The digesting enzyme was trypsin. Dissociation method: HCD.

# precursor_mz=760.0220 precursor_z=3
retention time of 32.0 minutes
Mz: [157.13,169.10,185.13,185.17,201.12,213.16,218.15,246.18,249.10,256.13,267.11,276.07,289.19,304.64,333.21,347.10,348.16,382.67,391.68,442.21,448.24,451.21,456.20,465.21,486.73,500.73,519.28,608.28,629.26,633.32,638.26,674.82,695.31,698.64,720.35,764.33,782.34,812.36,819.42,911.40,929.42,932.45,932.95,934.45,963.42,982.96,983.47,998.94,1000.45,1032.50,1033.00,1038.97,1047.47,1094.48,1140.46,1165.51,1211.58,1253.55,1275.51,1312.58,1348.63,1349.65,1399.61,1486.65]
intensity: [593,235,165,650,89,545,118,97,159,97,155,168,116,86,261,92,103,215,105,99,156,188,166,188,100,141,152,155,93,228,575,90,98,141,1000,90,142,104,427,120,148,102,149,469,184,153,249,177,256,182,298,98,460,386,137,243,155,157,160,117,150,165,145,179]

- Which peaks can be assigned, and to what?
  246.18 = y(2) | 333.21 = y(3) | 448.24 = y(4) | 519.28 = y(5) | 633.32 = y(6) | 720.35 = y(7) | 819.42 = y(8) | 934.45 = y(9) | 1094.48 = y(10) | 1165.51 = y(11) | 1312.58 = y(12) | 1399.61 = y(13) | 1486.65 = y(14) | 812.36 = y(15)++ | 963.42 = y(18)++ | 998.94 = y(19)++ | 1047.47 = y(20)++ | 698.64 = y(20)+++ | 185.13 = b(2) | 911.40 = y(17)-NH3++ | 157.13 = a(2) | 169.10 = internal PA | 256.13 = internal PAS | 276.07 = internal C[Carbamidomethyl]D | 347.10 = internal AC[Carbamidomethyl]D | 608.28 = internal PASQSH

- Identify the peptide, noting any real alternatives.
  ALPASQSHSSFAC[Carbamidomethyl]DVSNADSVK, probability 99%